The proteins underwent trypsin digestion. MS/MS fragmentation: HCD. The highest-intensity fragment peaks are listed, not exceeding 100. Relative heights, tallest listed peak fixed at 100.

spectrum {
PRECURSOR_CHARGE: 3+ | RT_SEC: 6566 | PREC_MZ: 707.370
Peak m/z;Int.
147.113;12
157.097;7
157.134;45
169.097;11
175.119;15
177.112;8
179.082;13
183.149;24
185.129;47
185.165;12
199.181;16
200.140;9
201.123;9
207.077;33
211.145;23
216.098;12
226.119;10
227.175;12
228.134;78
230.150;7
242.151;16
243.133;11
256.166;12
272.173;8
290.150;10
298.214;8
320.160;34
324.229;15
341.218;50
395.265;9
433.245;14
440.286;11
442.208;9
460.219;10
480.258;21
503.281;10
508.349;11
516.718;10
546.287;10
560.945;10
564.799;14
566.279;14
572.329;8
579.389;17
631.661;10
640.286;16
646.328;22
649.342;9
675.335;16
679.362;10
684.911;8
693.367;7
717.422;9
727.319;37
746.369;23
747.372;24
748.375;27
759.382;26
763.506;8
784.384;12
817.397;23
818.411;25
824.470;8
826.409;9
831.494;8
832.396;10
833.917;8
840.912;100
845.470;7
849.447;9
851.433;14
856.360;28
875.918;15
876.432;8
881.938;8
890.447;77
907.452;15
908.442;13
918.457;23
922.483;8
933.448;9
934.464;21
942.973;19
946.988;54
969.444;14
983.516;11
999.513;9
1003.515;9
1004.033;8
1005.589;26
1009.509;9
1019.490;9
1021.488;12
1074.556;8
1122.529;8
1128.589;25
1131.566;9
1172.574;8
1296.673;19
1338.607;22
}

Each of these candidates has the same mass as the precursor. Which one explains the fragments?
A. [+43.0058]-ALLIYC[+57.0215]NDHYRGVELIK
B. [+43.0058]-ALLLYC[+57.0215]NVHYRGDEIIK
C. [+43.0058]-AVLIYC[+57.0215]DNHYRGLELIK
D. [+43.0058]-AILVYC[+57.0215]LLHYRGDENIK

The answer is [+43.0058]-AILVYC[+57.0215]LLHYRGDENIK, option D.

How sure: very strong, 99%
Peak assignments:
147.11	y1
200.14	a2
228.13	b2
341.22	b3
440.29	b4
503.28	y4
566.28	y9++
631.66	y15+++
675.34	y6
679.36	y11++
759.38	y12++
832.40	y13-NH3++
840.91	y13++
881.94	y14-NH3++
890.45	y14++
946.99	y15++
1131.57	y9